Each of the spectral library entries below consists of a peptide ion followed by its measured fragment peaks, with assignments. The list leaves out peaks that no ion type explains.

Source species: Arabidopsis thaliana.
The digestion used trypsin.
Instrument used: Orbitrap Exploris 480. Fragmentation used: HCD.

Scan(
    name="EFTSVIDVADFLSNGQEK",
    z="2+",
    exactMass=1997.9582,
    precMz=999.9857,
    mz_values=[1435.704, 1322.644, 1207.591, 1108.530, 1037.492, 922.458, 775.401, 662.312, 546.254, 447.186, 360.150, 277.118, 249.122, 147.113, 129.102, 120.081],
    intensity_values=[100, 97, 39, 73, 51, 52, 38, 66, 35, 45, 32, 32, 37, 47, 51, 29],
    label=["y13", "y12", "y11", "y10", "y9", "y8", "y7", "y6", "b5-H2O", "b4-H2O", "b3-H2O", "b2", "a2", "y1", "y1-H2O", "imm(F)"]
)
Reliability: 0.99